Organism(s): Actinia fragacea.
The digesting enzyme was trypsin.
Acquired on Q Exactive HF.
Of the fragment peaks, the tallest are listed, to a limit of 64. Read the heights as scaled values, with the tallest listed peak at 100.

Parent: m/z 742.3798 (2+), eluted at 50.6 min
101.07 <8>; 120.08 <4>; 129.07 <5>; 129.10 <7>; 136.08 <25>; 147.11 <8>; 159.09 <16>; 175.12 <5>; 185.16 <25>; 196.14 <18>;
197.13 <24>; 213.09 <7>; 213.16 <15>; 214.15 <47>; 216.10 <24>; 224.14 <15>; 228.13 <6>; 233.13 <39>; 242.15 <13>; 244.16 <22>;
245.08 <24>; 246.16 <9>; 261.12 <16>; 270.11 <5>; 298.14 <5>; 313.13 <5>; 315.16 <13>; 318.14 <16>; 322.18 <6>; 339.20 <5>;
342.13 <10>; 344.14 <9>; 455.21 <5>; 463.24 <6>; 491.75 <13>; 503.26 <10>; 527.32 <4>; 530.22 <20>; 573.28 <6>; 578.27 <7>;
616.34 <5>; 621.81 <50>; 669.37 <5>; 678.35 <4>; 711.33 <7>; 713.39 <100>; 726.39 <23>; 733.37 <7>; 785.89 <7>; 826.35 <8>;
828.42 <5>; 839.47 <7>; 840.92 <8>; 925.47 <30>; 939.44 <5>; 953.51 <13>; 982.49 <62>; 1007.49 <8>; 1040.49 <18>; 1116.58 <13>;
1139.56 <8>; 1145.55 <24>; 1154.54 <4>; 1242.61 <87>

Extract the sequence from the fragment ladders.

The precursor appears at m/z 742.3798 with charge 2+; its neutral mass is 1482.745 Da.

y ions in order from the C-terminus, measured from water plus a proton (19.018):
y1 175.12: +156.10 = R
y2 246.16: +71.04 = A
y4 503.26: +257.10 = a gap consistent with A + W, or C(+57.02) + P, or E + Q
y5 616.34: +113.08 = L/I
y6 713.39: +97.05 = P
y7 828.42: +115.03 = D
y8 925.47: +97.05 = P
y9 982.49: +57.02 = G
y10 1145.55: +163.06 = Y
y11 1242.61: +97.06 = P
From the last y ion up to MH+: 241.14 = a gap consistent with L/I + Q

The b series goes from the N-terminus, and its starting value is a proton (1.007):
b2 242.15: +241.14 = a gap consistent with L/I + Q
b3 339.20: +97.05 = P

Reading, N- to C-terminus: <gap 241.14>PYGPDPL<gap 257.10>AR (unresolved stretches are given as masses). Each L may be isoleucine.

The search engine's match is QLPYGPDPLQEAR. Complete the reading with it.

241.14: QL, 241.143 by calculation
257.10: QE, 257.101 by calculation
The peptide's calculated mass is 1482.747 Da.

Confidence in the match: high
Assignments: [(713.39, "y6"), (1242.61, "y11"), (982.49, "y9"), (621.81, "y11^2+"), (214.15, "a2"), (233.13, "internal PY-CO"), (925.47, "y8"), (136.08, "imm. Y"), (1145.55, "y10"), (530.22, "internal PYGPD"), (318.14, "internal PYG"), (261.12, "internal PY"), (224.14, "b2-H2O"), (491.75, "y9^2+"), (242.15, "b2"), (503.26, "y4"), (246.16, "y2"), (101.07, "a1"), (733.37, "precursor-H2O^2+"), (213.09, "internal PD"), (322.18, "b3-NH3"), (463.24, "y8^2+"), (573.28, "y10^2+"), (175.12, "y1"), (270.11, "internal GPD"), (828.42, "y7"), (616.34, "y5"), (339.20, "b3"), (678.35, "y12^2+")]